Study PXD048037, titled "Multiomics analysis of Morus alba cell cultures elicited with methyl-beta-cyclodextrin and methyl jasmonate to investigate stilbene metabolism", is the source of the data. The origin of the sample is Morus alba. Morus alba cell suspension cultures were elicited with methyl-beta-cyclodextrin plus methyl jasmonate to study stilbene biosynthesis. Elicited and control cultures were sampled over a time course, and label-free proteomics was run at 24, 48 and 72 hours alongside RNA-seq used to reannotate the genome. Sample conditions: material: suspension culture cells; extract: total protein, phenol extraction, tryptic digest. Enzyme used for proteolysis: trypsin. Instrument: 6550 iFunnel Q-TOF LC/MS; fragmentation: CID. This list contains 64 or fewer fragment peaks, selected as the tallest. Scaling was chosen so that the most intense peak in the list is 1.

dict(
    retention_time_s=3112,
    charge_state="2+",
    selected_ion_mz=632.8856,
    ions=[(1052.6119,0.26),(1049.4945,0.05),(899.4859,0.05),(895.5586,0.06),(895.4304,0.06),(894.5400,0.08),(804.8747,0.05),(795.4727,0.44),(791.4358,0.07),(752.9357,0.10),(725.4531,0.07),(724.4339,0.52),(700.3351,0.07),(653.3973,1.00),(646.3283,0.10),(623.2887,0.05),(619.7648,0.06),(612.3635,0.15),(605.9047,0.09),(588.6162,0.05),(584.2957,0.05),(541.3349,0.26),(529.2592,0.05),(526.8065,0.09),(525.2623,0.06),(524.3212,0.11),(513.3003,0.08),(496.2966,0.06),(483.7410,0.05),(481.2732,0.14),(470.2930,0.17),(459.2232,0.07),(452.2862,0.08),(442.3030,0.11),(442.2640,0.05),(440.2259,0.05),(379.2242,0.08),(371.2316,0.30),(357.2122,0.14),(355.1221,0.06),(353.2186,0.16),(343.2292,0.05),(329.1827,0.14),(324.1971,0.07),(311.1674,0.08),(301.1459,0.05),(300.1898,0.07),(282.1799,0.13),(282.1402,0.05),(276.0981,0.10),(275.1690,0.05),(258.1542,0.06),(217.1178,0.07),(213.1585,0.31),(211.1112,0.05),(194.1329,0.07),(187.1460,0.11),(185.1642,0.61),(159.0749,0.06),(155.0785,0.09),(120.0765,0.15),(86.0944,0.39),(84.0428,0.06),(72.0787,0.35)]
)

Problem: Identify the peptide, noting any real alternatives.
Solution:
- VISAVAAPPALQK	99%

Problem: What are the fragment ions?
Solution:
  653.40 y6
  185.16 a2
  724.43 y7
  795.47 y8
  86.09 L/I immonium
  72.08 V immonium
  213.16 b2
  371.23 b4
  1052.61 y11
  541.33 b6
  470.29 b5
  353.22 b4-18
  612.36 b7
  329.18 SAVA internal
  282.18 b3-18
  442.30 a5
  526.81 y11^2
  452.29 b5-18
  894.54 y9
  300.19 b3
  84.04 Q-17 immonium
  159.07 SA internal
  442.26 y4-17
  275.17 y2

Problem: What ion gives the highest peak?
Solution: Identity of m/z 653.3973: y6 - the last 6 residues (PPALQK), charge 1+.

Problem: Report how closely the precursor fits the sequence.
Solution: Calculated m/z 632.8848 implies an error of +1.2 ppm.

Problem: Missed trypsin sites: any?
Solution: No.

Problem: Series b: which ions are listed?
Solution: b2, b3, b4, b5, b6 and b7.